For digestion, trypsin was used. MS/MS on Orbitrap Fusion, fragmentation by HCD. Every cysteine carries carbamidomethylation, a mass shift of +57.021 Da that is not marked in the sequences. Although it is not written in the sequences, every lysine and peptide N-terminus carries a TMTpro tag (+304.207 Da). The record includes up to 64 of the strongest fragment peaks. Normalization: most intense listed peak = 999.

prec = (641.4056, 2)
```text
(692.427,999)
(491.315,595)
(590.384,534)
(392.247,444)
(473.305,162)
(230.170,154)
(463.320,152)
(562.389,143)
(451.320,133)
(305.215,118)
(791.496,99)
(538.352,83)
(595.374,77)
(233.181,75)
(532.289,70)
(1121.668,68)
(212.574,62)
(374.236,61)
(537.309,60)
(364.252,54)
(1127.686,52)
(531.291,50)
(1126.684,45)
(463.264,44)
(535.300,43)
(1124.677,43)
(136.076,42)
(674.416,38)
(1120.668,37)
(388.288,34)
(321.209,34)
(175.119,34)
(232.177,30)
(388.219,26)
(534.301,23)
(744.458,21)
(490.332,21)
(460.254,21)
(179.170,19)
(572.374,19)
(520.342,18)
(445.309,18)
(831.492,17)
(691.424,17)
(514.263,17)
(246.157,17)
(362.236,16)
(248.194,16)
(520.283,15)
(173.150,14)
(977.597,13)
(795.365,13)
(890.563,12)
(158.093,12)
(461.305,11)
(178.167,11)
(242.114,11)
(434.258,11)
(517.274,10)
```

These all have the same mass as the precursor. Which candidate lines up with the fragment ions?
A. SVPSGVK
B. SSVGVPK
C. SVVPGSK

Answer: C
Matches among the b and y ions: 6 for A, 4 for B and 11 for C.

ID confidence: 0.99
Interpreted peaks: 242.114 int PGS, 305.215 whole tag, 364.252 a1, 392.247 b1, 451.320 y1, 463.320 a2, 473.305 b2-H2O, 491.315 b2, 520.342 y2-H2O, 538.352 y2, 562.389 a3, 572.374 b3-H2O, 590.384 b3, 595.374 y3, 674.416 y4-H2O, 692.427 y4, 744.458 b5, 791.496 y5, 831.492 b6, 890.563 y6